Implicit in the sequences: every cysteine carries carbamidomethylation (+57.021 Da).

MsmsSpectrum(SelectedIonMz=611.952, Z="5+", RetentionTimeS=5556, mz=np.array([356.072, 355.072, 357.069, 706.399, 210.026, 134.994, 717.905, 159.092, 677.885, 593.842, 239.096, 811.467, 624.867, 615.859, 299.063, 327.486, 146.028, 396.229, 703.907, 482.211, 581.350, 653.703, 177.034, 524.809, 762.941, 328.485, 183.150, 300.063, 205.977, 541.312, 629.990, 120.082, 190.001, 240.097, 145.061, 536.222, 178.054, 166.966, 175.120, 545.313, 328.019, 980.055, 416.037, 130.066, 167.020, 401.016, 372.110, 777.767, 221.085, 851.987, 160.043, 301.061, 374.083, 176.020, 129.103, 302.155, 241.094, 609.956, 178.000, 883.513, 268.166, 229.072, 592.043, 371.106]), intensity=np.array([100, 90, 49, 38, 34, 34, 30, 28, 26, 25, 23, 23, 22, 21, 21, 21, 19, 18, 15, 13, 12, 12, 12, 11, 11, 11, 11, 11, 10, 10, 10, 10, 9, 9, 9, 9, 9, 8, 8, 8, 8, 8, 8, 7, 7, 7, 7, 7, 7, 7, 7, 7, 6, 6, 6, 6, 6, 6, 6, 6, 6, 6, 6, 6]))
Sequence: RAVRPGSGGPLLSWPLGPAPPPRPPQLER, 90%
Formula: C139H223N43O35; Theoretical neutral mass: 3054.6992 Da; Share of listed intensity explained: 30%; Backbone bonds with an ion: 10 of 28; Precursor neutral mass: 3054.724 Da
Annotation:
| m/z | ion |
|---|---|
| 159.092 | W immonium |
| 175.120 | y1 |
| 268.166 | internal GPL |
| 396.229 | y10+++ |
| 524.809 | b11++ |
| 541.312 | y15+++ |
| 545.313 | y4 |
| 581.350 | b12++ |
| 593.842 | y10++ |
| 615.859 | b13-H2O++ |
| 624.867 | b13++ |
| 677.885 | y12++ |
| 706.399 | y13++ |
| 717.905 | b14++ |
| 762.941 | y14++ |
| 811.467 | y15++ |

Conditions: Species: Homo sapiens. Conditions of this sample: strain: HEK293; material: cells; method: affinity purification LC-MS/MS, Q Exactive; treatment: Nematostella GW182 full-length bait. The peptides result from digestion with trypsin. Fragmentation = HCD.